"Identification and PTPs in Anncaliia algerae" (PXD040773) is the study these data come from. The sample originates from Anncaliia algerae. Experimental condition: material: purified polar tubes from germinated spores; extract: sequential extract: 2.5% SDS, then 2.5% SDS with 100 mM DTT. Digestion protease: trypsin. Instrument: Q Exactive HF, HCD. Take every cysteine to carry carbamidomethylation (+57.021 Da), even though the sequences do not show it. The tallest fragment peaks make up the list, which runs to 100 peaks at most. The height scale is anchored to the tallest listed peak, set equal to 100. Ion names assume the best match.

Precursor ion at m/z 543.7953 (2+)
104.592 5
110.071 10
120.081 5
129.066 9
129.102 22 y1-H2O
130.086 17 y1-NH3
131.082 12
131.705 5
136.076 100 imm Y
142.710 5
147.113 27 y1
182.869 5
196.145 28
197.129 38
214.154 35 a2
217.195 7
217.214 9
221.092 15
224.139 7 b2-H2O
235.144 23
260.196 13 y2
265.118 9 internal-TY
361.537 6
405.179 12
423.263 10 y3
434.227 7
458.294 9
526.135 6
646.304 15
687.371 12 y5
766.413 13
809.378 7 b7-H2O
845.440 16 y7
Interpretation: QISATYYLK - near certain, 99%
Modified residues: none
Chemical formula: C51H79N11O15
Precursor mass error: +0.3 ppm
Bond coverage: 5 of 8
Neutral mass: 1085.576 Da
Order not shown by the fragments: Q1-I2, S3-A4, T5-Y6